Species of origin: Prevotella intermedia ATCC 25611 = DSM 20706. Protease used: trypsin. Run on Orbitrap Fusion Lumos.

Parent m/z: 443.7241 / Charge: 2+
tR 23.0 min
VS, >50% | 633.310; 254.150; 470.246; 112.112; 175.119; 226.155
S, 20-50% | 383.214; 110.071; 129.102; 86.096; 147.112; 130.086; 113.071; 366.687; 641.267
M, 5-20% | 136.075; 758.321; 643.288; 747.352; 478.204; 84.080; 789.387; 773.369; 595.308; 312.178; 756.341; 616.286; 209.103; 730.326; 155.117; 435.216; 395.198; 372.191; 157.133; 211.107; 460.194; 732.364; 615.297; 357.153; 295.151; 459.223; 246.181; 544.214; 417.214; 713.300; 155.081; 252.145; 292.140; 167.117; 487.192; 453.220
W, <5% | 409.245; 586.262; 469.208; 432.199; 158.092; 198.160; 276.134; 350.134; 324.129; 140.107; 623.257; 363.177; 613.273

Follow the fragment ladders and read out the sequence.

The precursor sits at m/z 443.7241 with charge 2+, so the neutral mass is 885.434 Da.

From a start of water plus a proton (19.018), the y ions read from the C-terminal end:
y1 147.112: +128.094 = K
y2 246.181: +99.069 = V
y3 409.245: +163.064 = Y
y? 595.308: +186.063 = tentatively W, or A + D, or E + G, order unknown
y? 732.364: +137.056 = H
y? 789.387: +57.023 = G
Last y -> MH+ (whole peptide): 97.05 = P

b series, N-terminal residue first, counted from a proton (1.007):
b2 155.081: +154.074 = tentatively G + P, order unknown
b3 292.140: +137.059 = H
b4 363.177: +71.037 = A
b5 478.204: +115.027 = D
b6 641.267: +163.063 = Y
Delta mass, final b ion to full peptide (MH+ minus water): 227.16 = tentatively K + V, order unknown

PGHADYVK is the matched peptide, and its calculated mass is 885.434 Da.

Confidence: 0.99
Peak assignments: 147.112: y(1), 246.181: y(2), 409.245: y(3), 595.308: y(5), 732.364: y(6), 366.687: y(6)(2+), 789.387: y(7), 395.198: y(7)(2+), 155.081: b(2), 292.140: b(3), 363.177: b(4), 478.204: b(5), 641.267: b(6), 129.102: y(1)-H2O, 130.086: y(1)-NH3, 460.194: b(5)-H2O, 623.257: b(6)-H2O, 613.273: a(6), 324.129: HAD internal, 350.134: ADY internal, 487.192: HADY internal, 84.080: imm(K-NH3), 110.071: imm(H), 136.075: imm(Y)